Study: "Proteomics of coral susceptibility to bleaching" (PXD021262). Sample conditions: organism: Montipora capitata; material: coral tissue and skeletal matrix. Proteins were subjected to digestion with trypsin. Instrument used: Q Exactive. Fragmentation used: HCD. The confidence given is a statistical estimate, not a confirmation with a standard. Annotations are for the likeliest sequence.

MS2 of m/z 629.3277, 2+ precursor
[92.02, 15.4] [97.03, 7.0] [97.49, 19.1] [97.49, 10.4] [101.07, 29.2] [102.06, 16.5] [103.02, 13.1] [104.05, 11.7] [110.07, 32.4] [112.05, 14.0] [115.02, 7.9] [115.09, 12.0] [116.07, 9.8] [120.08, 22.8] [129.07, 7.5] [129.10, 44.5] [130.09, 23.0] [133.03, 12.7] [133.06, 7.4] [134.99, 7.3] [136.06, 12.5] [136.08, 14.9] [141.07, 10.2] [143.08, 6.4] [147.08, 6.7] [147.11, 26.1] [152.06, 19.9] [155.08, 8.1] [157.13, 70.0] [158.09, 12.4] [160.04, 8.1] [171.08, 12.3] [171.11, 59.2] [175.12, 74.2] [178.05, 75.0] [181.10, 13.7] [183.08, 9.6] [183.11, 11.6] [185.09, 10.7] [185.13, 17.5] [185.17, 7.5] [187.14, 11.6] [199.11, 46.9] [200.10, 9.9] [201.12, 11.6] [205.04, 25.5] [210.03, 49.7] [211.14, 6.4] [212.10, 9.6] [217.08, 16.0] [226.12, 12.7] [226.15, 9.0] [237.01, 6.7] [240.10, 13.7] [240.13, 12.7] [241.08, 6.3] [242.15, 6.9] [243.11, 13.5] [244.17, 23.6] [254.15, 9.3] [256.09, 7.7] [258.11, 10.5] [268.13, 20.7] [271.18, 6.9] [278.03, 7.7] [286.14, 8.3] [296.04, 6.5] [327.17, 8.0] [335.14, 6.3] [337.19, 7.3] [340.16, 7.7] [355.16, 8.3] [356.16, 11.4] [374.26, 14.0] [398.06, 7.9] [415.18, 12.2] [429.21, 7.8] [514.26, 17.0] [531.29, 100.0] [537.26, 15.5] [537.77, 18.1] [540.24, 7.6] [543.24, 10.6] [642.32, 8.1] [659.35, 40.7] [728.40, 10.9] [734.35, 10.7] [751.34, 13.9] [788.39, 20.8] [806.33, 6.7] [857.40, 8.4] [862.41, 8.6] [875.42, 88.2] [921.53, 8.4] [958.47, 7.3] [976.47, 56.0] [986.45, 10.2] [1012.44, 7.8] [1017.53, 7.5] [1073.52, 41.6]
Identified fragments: y1 (175.12); y5 (531.29); y6 (659.35); y7 (788.39); y8 (875.42); y9 (976.47); y10 (1073.52); y10^2+ (537.26); b2 (185.13); y1-17 (158.09); y5-17 (514.26); y6-17 (642.32); y8-18 (857.40); y8-18^2+ (429.21); y9-18 (958.47); a2 (157.13); int. PTS-18 (268.13); int. PTS (286.14); int. EQP (355.16); int. PTSE (415.18); int. PTSEQ (543.24); Q immonium (101.07); E immonium (102.06); y10^2+ 13C (537.77)
Match: ALPTSEQPSTAR 99%
PTMs: none
Error: +3.8 ppm
Backbone bonds with an ion: 7 of 11
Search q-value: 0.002
Order not fixed by the main ion series: A1-L2, P8-A11